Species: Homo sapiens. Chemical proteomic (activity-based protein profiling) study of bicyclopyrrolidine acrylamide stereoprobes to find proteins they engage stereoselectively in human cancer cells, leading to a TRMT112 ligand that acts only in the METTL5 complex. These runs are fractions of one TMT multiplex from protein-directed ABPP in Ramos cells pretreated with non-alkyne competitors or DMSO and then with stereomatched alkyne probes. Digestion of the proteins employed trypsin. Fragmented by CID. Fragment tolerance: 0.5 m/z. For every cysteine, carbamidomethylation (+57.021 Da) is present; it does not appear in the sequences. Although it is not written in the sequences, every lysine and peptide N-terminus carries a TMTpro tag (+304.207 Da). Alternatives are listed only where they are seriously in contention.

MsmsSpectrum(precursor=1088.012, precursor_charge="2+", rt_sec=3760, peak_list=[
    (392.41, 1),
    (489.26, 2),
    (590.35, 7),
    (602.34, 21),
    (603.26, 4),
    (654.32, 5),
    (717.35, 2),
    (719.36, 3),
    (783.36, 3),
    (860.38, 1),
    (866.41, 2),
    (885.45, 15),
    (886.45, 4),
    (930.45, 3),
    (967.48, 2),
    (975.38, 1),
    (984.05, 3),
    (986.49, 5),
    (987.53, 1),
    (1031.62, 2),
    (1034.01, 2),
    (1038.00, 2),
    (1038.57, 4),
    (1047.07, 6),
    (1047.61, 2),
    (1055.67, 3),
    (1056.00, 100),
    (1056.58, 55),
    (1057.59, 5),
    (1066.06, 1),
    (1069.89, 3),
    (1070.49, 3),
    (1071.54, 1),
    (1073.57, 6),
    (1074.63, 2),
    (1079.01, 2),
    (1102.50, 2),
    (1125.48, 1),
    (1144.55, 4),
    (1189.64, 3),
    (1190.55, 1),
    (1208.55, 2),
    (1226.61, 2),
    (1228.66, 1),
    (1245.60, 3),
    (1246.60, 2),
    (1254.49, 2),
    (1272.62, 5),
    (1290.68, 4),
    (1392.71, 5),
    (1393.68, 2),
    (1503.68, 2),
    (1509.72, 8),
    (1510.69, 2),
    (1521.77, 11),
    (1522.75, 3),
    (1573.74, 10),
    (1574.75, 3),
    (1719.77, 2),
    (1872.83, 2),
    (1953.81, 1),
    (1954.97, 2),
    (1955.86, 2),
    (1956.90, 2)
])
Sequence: SM[+15.9949]DEFTASTPADLGEAGR
How sure: 99%
Other contenders: -
PTMs: oxidation on M2
Monoisotopic mass: 2174.0122 Da
Matched intensity: 52%
Bond coverage: 11 of 17
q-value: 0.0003
Protein: Wings apart-like protein homolog (WAPL, Q7Z5K2)
Species: Homo sapiens
Neutral mass: 2174.009 Da
Residues the ladder does not order: S1-D3, P10-A11, G14-E15, A16-R18
Annotation: y5 (489.26), y6 (602.34), y7 (717.35), y9 (885.45), y10 (986.49), y11 (1073.57), y12 (1144.55), y13 (1245.60), y14 (1392.71), y15 (1521.77), b3 (654.32), b4 (783.36), b5 (930.45), b7 (1102.50), b8 (1189.64), b9 (1290.68), b12 (1573.74), b15 (1872.83), y11-H2O (1055.67), y11-NH3 (1056.58), b9-H2O (1272.62), precursor-H2O^2 (1079.01), y6+i (603.26), y9+i (886.45), y10+i (987.53), y11-NH3+i (1057.59), b8+i (1190.55), y13+i (1246.60), y14+i (1393.68), y15+i (1522.75), b12+i (1574.75)